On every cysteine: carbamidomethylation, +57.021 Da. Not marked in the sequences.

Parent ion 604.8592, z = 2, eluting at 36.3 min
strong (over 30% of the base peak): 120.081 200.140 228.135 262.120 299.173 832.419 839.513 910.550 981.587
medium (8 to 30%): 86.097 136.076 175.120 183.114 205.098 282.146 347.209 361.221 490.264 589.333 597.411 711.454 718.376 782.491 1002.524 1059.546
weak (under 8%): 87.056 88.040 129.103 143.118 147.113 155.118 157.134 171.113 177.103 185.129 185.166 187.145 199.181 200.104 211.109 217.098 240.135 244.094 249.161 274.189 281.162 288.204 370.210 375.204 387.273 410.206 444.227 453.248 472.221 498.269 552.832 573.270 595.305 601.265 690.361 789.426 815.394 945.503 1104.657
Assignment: NLAAGANPIVLR
Posterior probability: 0.99
Calculated monoisotopic mass: 1207.7037 Da | Share of listed intensity explained: 59% | Bond coverage: 9 of 11 | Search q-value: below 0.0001 | Residues whose order the peaks leave open: N1-L2, P8-I9
Labelled peaks: 86.097 L/I immonium, 87.056 a1, 157.134 int LA-CO, 175.120 y1, 185.129 int LA, 200.104 int AAG, 200.140 a2, 211.109 b2-NH3, 228.135 b2, 281.162 b3-H2O, 282.146 b3-NH3, 288.204 y2, 299.173 b3, 370.210 b4, 387.273 y3, 410.206 b5-NH3, 498.269 b6, 597.411 y5, 711.454 y6, 782.491 y7, 839.513 y8, 910.550 y9, 981.587 y10
Likely also present: FGGLNEVESVR (2+), giving 205.098 b2, 262.120 b3, 274.189 y2, 361.221 y3, 375.204 b4, 490.264 y4, 589.333 y5, 718.376 y6, 832.419 y7, 945.503 y8, 1002.524 y9, 1059.546 y10

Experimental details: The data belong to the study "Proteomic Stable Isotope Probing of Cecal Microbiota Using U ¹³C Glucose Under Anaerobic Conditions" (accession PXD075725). Sample details: organism: mouse cecal microbiota; treatment: 100% U-13C glucose labelling; medium: deoxygenated M9 medium with 0.3 g/L sodium thioglycolate; setting: anaerobic incubation. The digesting enzyme was trypsin. Data were collected with HCD fragmentation on Orbitrap Fusion Lumos.